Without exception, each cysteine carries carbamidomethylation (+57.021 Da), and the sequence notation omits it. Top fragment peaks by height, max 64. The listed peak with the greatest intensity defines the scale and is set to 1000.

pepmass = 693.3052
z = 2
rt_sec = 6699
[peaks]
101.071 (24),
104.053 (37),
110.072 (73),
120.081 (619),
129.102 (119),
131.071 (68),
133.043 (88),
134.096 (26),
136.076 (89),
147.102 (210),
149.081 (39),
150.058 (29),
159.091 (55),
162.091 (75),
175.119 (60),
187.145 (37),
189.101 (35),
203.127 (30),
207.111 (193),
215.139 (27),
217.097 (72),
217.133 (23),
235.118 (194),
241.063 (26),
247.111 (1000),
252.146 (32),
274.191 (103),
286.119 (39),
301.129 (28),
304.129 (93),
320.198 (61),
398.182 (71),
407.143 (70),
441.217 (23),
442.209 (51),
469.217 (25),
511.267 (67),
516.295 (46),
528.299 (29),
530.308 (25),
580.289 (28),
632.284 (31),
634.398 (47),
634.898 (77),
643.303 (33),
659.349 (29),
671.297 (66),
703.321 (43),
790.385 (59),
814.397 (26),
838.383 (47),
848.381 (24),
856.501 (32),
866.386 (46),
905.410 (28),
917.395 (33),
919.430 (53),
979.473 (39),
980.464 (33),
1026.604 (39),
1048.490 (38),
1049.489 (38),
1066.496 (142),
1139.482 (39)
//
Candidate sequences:
#1 FSSFPHYLCPM 99%
Modified residues: only the fixed ones
Theoretical neutral mass: 1384.5944 Da
Bonds covered: 6 of 10
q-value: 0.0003
Observed mass: 1384.596 Da
Cleavage: one end was not made by the enzyme
Order taken from the database: F1-F4, P5-H6
Explained peaks: 247.111 y2, 120.081 F immonium, 235.118 int(PH), 207.111 a2, 304.129 b3-18, 136.076 Y immonium, 133.043 C(cam) immonium, 110.072 H immonium, 217.097 b2-18, 398.182 int(PHY), 407.143 y3, 511.267 int(PHYL), 671.297 int(PHYLC), 866.386 b7, 703.321 b6, 979.473 b8, 104.053 M immonium, 917.395 y7, 150.058 y1, 301.129 int(HY), 469.217 b4, 848.381 b7-18, 441.217 a4

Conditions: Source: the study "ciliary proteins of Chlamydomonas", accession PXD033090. Sample origin: Chlamydomonas reinhardtii. The sample: strain: 21gr (CC-1690, mt+); genotype: wild type; material: cilia. The peptides come from proteins digested with trypsin. Mass spectrometer Q Exactive HF, fragmentation HCD.